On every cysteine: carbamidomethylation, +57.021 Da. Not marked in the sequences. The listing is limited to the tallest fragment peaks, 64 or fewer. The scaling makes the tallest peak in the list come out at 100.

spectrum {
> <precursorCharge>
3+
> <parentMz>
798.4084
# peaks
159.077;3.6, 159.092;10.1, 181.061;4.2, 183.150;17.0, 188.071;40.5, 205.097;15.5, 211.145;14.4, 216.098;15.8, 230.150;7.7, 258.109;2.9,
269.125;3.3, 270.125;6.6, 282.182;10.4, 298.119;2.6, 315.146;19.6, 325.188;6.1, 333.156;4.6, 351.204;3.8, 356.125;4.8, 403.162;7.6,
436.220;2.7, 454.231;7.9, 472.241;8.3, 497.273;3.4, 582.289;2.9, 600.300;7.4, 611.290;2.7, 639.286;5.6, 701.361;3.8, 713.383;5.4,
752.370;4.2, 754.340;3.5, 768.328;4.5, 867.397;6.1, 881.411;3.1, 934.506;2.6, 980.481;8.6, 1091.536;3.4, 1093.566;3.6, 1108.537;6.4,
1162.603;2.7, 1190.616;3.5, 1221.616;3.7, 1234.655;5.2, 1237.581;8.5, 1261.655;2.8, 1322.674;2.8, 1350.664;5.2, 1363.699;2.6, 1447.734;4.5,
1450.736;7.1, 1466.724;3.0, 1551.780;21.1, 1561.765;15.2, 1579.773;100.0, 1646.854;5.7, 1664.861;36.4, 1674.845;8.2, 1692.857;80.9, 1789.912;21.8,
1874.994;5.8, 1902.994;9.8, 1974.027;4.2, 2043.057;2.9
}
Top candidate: [+42.0106]-ATKEQIVEHRESEIPIASQW
Confidence: 99%
Runners-up: none
Elemental formula: C105H165N29O35 | Calculated mass: 2392.2023 Da | Protein: HORMA domain-containing protein (him-3, G5EBG0) | Position in protein: 2-21 | Observed mass: 2392.203 Da
Peak identities: 159.077: int. AS | 159.092: imm(W) | 183.150: int. IP-CO | 205.097: y1 | 211.145: int. IP | 216.098: int. SQ | 230.150: int. TK | 258.109: int. EQ | 282.182: int. PIA | 315.146: y2-H2O | 325.188: b3-H2O | 333.156: y2 | 403.162: y3-NH3 | 454.231: b4-H2O | 472.241: b4 | 497.273: int. PIASQ | 582.289: b5-H2O | 600.300: b5 | 701.361: y6 | 713.383: b6 | 1234.655: b10 | 1363.699: b11 | 1450.736: b12 | 1551.780: a13 | 1561.765: b13-H2O | 1579.773: b13 | 1664.861: a14 | 1674.845: b14-H2O | 1692.857: b14 | 1789.912: b15 | 1874.994: a16 | 1902.994: b16 | 1974.027: b17 | 2043.057: b18-H2O

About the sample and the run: Organism(s): Caenorhabditis elegans. Conditions of this sample: strain: syp-4::ha(ie29); gfp::cosa-1(meIs8); genotype: HA-tagged SYP-4, GFP-tagged COSA-1; material: meiotic nuclei from germline; time: young adult (48 hours after L1); medium: peptone-enriched nematode growth medium with E. coli OP50; treatment: bait: anti-HA antibody (SYP-4::HA); extract: anti-HA immunoprecipitation, in-gel digestion. Proteins were digested with chymotrypsin.